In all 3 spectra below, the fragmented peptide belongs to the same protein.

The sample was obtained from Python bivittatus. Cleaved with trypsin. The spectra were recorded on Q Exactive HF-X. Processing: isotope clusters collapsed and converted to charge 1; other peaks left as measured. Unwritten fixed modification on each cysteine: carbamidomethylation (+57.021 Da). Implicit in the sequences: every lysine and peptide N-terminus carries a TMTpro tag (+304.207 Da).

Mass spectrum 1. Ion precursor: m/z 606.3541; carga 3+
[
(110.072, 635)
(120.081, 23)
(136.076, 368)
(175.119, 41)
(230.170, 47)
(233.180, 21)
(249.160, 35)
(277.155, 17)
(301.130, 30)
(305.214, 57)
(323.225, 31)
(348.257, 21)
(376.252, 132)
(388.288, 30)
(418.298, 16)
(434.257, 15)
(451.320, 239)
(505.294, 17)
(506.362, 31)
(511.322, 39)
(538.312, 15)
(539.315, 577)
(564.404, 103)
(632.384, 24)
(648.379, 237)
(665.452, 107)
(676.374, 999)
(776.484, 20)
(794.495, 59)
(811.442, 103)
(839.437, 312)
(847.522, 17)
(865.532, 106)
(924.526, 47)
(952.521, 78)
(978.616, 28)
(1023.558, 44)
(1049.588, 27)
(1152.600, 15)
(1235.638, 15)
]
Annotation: imm. H (110.072); imm. Y (136.076); internal YI-CO (249.160); internal YI (277.155); internal YH (301.130); whole tag (305.214); a1 (348.257); b1 (376.252); y1 (451.320); a2 (511.322); b2 (539.315); y2 (564.404); a3 (648.379); y3 (665.452); b3 (676.374); y4-H2O (776.484); y4 (794.495); a4 (811.442); b4 (839.437); y5-H2O (847.522); y5 (865.532); a5 (924.526); b5 (952.521); y6 (978.616); b6 (1023.558); b7 (1152.600); b8-H2O (1235.638)
Peptide: AYHYIAETLK [99%]

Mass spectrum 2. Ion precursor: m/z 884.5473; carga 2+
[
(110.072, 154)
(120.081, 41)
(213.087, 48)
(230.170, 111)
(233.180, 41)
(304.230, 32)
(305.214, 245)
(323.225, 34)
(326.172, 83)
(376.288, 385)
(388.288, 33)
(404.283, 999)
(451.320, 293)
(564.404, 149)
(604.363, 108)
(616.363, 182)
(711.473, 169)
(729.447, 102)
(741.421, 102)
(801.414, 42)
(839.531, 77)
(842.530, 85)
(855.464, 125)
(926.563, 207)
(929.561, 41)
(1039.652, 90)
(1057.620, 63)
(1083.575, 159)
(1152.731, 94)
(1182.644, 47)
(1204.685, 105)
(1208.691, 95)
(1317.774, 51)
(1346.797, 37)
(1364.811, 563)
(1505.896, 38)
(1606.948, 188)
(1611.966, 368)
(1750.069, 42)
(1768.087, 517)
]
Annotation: imm. F (120.081); internal PD (213.087); whole tag (305.214); internal PDI (326.172); a1 (376.288); b1 (404.283); y1 (451.320); y2 (564.404); b3 (616.363); y3 (711.473); b4 (729.447); y4 (839.531); b5 (842.530); y5 (926.563); b6 (929.561); y6 (1039.652); b7 (1057.620); y7 (1152.731); b8 (1204.685); b9 (1317.774); y9-H2O (1346.797); y9 (1364.811); precursor (1768.087)
Peptide: VPDILSQFLK [99%]

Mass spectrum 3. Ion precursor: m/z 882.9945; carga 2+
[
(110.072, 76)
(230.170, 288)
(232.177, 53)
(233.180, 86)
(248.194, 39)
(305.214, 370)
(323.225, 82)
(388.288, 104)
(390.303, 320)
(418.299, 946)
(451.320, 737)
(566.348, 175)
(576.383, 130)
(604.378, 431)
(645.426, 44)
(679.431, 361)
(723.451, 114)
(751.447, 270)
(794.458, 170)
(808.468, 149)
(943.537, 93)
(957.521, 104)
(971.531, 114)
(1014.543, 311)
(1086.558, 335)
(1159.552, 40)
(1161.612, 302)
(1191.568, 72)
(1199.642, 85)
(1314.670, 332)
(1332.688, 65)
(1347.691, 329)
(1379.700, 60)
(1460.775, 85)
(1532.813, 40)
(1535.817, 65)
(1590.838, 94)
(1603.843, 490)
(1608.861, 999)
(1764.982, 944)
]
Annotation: whole tag (305.214); a1 (390.303); b1 (418.299); y1 (451.320); y2 (566.348); a2 (576.383); b2 (604.378); y3 (679.431); a3 (723.451); b3 (751.447); y4 (794.458); b4 (808.468); a5 (943.537); y5 (957.521); b5 (971.531); y6 (1014.543); b6 (1086.558); y7 (1161.612); b7 (1199.642); b8 (1314.670); y8 (1347.691); precursor (1764.982)
Peptide: LWFGYDLDK [99%]

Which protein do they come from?
Glutathione hydrolase 5 proenzyme isoform X1 (GGT5, A0A9F5J2L0).

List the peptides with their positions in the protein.
VPDILSQFLK (135-144), AYHYIAETLK (278-287), LWFGYDLDK (446-454).

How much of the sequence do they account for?
Together they cover 29 out of 525 residues (6%).